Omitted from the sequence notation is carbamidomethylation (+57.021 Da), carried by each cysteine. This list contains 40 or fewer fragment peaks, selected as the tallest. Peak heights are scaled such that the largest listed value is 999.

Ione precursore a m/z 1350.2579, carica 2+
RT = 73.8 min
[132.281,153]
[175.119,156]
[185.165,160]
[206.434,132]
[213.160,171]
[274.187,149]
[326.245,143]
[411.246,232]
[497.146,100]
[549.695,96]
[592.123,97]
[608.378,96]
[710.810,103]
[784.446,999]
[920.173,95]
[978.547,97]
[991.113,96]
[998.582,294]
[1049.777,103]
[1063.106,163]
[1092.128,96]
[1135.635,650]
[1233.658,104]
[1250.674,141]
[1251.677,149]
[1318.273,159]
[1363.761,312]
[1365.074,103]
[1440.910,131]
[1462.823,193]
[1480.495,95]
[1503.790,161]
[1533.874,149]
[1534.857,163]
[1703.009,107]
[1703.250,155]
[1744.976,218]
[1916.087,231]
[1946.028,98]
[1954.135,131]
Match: LVLAGGPLGLM[+15.9949]QAVLDHTIPYLHVR
Confidence: 99%
Chemical formula: C124H203N33O32S
Precursor error: +0.7 ppm
Matched intensity: 60%
From protein: Isovaleryl-CoA dehydrogenase, mitochondrial (IVD, P26440)
Location: 288-312
Neutral mass: 2698.501 Da
Residues whose order the peaks leave open: L1-V2, A4-P7, L8-Q12, T18-I19, P20-L22
Peaks accounted for:
[132.281,153] <n/a>
[175.119,156] <y1>
[185.165,160] <a2>
[206.434,132] <n/a>
[213.160,171] <b2>
[274.187,149] <y2>
[326.245,143] <b3>
[411.246,232] <y3>
[497.146,100] <n/a>
[549.695,96] <n/a>
[592.123,97] <n/a>
[608.378,96] <b7>
[710.810,103] <n/a>
[784.446,999] <y6>
[920.173,95] <n/a>
[978.547,97] <n/a>
[991.113,96] <n/a>
[998.582,294] <y8>
[1049.777,103] <n/a>
[1063.106,163] <n/a>
[1092.128,96] <n/a>
[1135.635,650] <y9>
[1233.658,104] <y10-NH3>
[1250.674,141] <y10>
[1251.677,149] <y10 isotope>
[1318.273,159] <n/a>
[1363.761,312] <y11>
[1365.074,103] <n/a>
[1440.910,131] <n/a>
[1462.823,193] <y12>
[1480.495,95] <n/a>
[1503.790,161] <n/a>
[1533.874,149] <y13>
[1534.857,163] <n/a>
[1703.009,107] <n/a>
[1703.250,155] <n/a>
[1744.976,218] <n/a>
[1916.087,231] <b19>
[1946.028,98] <n/a>
[1954.135,131] <n/a>

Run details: Sample organism: Homo sapiens. The sample: clinical group: histologically normal; time: fetal; material: ovary; extract: basic reversed-phase peptide fractionation; method: basic reversed-phase fractionation, LTQ Orbitrap Elite; fraction: 05. Digestion protease: trypsin. How were the ions fragmented? By HCD.